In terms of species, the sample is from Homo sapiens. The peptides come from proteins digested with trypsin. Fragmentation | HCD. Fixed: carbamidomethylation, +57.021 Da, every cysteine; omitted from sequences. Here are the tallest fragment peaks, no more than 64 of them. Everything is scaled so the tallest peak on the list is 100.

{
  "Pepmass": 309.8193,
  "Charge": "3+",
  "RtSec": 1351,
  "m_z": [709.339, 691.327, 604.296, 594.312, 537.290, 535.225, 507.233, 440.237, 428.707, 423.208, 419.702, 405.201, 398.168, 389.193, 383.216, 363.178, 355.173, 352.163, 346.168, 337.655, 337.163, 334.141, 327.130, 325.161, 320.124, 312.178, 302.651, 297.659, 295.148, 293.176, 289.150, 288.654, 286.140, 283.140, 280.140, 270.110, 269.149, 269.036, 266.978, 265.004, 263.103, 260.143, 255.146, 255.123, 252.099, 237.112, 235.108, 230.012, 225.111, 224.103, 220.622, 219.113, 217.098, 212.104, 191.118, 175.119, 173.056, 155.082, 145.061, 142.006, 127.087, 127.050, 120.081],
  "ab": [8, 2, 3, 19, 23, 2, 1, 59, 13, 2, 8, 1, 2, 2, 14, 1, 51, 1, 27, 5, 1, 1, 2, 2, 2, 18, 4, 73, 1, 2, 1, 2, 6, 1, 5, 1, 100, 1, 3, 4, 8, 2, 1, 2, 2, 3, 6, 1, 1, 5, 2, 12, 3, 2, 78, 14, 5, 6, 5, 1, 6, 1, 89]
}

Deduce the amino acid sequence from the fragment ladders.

Precursor: m/z 309.8193; charge: 3+; neutral mass: 926.436 Da.

y ions read from the C-terminal end; the starting point is water plus a proton (19.018):
y1 175.119: +156.101 = R
y2 312.178: +137.059 = H
y3 383.216: +71.038 = A
y4 440.237: +57.021 = G
y5 537.290: +97.053 = P
y6 594.312: +57.022 = G
y7 709.339: +115.027 = D
Subtracting the last y ion from MH+: 218.10 = a mass that would fit A + F

Reading from the N-terminal end, the b series starts at a proton (1.007):
b2 219.113: +218.106 = a mass that would fit A + F
b3 334.141: +115.028 = D

Putting the steps together: <gap 218.106>DGPGAHR. This is not a full sequence.

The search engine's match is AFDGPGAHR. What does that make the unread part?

AF weighs 218.106, for the gap of 218.106.
Its calculated mass is 926.436 Da, and the precursor gives 926.436.

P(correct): 0.99
Peak identities:
120.081,immonium F
127.087,internal-GP-CO
145.061,internal-DG-CO
155.082,internal-GP
173.056,internal-DG
175.119,y1
191.118,a2
212.104,internal-GPG
219.113,b2
220.622,y4++
235.108,internal-FD-CO
263.103,internal-FD
269.149,y5++
270.110,internal-DGP
283.140,internal-GPGA
286.140,y8+++
289.150,y6-NH3++
297.659,y6++
312.178,y2
320.124,internal-FDG
327.130,internal-DGPG
334.141,b3
346.168,y7-H2O++
355.173,y7++
363.178,internal-PGAH
383.216,y3
419.702,y8-H2O++
423.208,y4-NH3
428.707,y8++
440.237,y4
537.290,y5
594.312,y6
691.327,y7-H2O
709.339,y7